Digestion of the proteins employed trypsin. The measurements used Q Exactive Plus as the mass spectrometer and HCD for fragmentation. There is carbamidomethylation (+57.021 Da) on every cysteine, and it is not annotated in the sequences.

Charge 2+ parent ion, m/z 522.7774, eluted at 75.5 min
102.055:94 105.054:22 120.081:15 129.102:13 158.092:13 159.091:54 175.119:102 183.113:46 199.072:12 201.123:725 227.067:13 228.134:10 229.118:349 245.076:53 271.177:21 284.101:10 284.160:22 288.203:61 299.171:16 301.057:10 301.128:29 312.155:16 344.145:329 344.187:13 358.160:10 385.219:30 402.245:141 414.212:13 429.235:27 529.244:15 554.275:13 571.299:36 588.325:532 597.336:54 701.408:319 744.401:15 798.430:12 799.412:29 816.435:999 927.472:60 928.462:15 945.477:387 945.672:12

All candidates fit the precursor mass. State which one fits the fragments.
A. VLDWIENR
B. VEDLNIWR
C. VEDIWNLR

VEDIWNLR, listed as C. Matching b and y ions: 2 for A, 7 for B and 9 for C.

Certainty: 99%
What each peak is: 102.055 [Imm-E], 158.092 [y1-NH3], 159.091 [Imm-W], 175.119 [y1], 201.123 [a2], 227.067 [internal-ED-H2O], 228.134 [internal-NL], 229.118 [b2], 245.076 [internal-ED], 271.177 [y2-NH3], 288.203 [y2], 301.128 [internal-WN], 344.145 [b3], 358.160 [internal-EDI], 385.219 [y3-NH3], 402.245 [y3], 414.212 [internal-IWN], 571.299 [y4-NH3], 588.325 [y4], 701.408 [y5], 798.430 [y6-H2O], 799.412 [y6-NH3], 816.435 [y6], 927.472 [y7-H2O], 945.477 [y7]